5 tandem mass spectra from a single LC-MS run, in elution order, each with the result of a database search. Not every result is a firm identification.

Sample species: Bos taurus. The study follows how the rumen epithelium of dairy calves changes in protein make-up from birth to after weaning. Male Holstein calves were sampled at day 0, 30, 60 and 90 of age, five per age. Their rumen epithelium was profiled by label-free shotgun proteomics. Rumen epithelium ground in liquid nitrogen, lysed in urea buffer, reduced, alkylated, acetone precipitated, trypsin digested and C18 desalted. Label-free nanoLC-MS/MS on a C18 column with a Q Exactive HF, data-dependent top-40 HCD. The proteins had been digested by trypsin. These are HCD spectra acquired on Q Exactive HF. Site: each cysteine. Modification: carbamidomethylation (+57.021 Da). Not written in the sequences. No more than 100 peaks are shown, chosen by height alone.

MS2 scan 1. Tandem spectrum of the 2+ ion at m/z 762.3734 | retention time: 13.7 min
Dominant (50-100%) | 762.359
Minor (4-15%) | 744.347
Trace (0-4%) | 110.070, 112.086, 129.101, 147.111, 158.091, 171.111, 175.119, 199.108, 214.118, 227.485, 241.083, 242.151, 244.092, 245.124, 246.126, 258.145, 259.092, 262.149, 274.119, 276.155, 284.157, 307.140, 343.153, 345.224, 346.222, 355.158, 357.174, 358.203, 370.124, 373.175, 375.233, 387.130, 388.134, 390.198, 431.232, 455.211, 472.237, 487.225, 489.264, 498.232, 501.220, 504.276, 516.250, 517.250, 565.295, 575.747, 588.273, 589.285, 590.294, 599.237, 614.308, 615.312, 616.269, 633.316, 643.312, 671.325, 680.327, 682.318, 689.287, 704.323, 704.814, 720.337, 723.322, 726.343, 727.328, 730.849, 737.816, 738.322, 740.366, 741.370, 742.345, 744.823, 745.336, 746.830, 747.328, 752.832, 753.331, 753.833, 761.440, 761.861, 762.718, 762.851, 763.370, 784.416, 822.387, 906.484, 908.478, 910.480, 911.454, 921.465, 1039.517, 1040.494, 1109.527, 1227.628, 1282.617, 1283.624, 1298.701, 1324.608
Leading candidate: TPSGASTVSVGSSETR with an M+1 precursor - 0.35
Neutral mass: 1522.732 Da (M+1 peak)
Peaks accounted for:
175.119  y1
822.387  y8
921.465  y9
1109.527  y11
1324.608  y14
199.108  b2
343.153  b4
501.220  b6
158.091  y1-NH3
171.111  a2
258.145  a3
761.861  precursor^2+
112.086  imm(R-NH3)
762.359  precursor^2+ isotope

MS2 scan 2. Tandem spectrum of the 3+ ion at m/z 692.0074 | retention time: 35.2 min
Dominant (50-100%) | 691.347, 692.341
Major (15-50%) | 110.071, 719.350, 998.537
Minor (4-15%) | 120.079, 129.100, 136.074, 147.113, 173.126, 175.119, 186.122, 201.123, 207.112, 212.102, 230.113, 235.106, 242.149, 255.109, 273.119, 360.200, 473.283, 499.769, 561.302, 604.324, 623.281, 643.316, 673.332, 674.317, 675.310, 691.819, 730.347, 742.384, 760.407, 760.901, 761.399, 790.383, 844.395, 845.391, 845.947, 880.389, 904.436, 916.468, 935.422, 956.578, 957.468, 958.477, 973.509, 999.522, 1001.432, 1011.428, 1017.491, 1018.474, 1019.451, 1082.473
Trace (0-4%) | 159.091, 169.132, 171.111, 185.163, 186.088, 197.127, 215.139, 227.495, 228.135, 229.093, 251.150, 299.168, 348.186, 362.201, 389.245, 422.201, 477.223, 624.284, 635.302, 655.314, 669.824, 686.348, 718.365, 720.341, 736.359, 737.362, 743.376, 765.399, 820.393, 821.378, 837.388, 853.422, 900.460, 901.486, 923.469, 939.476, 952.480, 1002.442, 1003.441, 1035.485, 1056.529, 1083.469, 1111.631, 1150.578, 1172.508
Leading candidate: GATLSHYNIVNNAN[Deamidated]MIGQR - 0.98
Molecular formula: C87H140N28O29S; Bond coverage: 12 of 18; Protein: Medium-chain acyl-CoA ligase ACSF2, mitochondrial (ACSF2, Q17QJ1); Neutral mass: 2073.000 Da
Peaks accounted for:
175.119  y1
360.200  y3
473.283  y4
604.324  y5
719.350  y6
790.383  y7
904.436  y8
1018.474  y9
230.113  b3
730.347  b7
844.395  b8
957.468  b9
212.102  b3-H2O
939.476  b9-H2O
669.824  b13-NH3^2+
299.168  internal IGQ
110.071  imm(H)
136.074  imm(Y)
845.391  b8 isotope
958.477  b9 isotope

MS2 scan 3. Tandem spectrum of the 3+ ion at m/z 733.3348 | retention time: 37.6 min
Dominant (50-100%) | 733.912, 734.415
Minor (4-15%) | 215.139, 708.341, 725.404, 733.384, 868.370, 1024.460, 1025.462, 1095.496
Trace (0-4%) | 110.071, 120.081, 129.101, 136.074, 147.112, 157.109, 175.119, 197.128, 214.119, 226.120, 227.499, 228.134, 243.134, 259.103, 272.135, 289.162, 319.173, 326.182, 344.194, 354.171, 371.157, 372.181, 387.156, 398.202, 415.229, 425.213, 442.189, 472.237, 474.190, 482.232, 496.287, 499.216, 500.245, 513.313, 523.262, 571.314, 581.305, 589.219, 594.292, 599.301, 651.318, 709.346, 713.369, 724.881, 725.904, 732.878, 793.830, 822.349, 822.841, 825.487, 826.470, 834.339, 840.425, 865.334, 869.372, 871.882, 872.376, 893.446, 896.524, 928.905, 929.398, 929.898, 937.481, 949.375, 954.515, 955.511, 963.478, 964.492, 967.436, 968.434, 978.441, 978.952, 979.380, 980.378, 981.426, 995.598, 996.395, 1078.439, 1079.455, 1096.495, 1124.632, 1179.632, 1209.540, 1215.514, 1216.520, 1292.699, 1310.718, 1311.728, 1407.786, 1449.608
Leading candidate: unassigned
Neutral mass: 2196.983 Da

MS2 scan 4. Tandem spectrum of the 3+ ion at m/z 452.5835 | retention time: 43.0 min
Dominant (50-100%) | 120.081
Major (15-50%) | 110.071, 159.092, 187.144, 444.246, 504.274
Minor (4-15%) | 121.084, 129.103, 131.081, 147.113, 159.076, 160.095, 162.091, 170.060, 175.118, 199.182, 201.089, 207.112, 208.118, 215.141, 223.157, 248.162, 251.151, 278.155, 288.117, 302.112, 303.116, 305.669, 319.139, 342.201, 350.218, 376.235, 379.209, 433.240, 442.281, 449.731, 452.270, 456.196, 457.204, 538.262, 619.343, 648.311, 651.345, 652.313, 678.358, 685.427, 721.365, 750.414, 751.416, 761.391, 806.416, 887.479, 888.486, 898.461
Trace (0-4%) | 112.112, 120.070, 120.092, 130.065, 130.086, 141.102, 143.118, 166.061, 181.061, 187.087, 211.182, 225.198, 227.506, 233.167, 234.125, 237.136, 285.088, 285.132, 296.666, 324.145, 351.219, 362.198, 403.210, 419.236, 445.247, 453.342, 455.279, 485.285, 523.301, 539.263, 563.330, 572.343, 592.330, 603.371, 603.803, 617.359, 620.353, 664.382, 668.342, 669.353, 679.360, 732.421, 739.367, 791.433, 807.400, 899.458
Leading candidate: [Delta:H(2)C(2)]-VLHFSEIAANTK - 0.85
Bond coverage: 9 of 11; Neutral mass: 1354.729 Da
Peaks accounted for:
147.113  y1
248.162  y2
362.198  y3
433.240  y4
504.274  y5
617.359  y6
376.235  b3
523.301  b4
305.669  b5^2+
739.367  b6
129.103  y1-H2O
130.086  y1-NH3
592.330  b5-H2O
296.666  b5-H2O^2+
721.365  b6-H2O
211.182  a2
110.071  imm(H)
120.081  imm(F)
121.084  imm(F) isotope

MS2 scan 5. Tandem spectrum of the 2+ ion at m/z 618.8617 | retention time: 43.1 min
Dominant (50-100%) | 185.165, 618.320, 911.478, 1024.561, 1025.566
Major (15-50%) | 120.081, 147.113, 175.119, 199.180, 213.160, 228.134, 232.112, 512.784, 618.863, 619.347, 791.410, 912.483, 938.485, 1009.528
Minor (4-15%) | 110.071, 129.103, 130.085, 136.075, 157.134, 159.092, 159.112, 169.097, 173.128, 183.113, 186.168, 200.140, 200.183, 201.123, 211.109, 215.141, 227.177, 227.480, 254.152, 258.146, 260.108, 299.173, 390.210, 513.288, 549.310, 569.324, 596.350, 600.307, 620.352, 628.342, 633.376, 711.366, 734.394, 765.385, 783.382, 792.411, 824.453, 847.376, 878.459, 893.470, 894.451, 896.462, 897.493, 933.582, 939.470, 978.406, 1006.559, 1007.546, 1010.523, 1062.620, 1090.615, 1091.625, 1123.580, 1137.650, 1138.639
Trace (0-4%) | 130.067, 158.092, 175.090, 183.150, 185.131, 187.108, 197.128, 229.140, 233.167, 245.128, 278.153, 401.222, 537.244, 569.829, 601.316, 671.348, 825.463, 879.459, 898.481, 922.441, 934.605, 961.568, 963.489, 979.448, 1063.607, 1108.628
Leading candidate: VIISLQLTAEK, carrying a sodium ion in place of a proton (+21.982 Da) at an undetermined site - 0.90
Neutral mass: 1235.709 Da
Peaks accounted for:
147.113  y1
711.366  y6
824.453  y7
911.478  y8
1024.561  y9
512.784  y9^2+
1137.650  y10
569.324  y10^2+
213.160  b2
1090.615  b10
129.103  y1-H2O
130.085  y1-NH3
893.470  y8-H2O
894.451  y8-NH3
1006.559  y9-H2O
1007.546  y9-NH3
185.165  a2
1062.620  a10
618.863  precursor^2+
173.128  internal IS-CO
183.113  internal IS-H2O
197.128  internal LT-H2O
199.180  internal II-CO
201.123  internal IS
215.141  internal LT
227.177  internal II
186.168  a2 isotope
200.183  internal II-CO isotope
513.288  y9^2+ isotope
569.829  y10^2+ isotope
825.463  y7 isotope
912.483  y8 isotope
1025.566  y9 isotope
1091.625  b10 isotope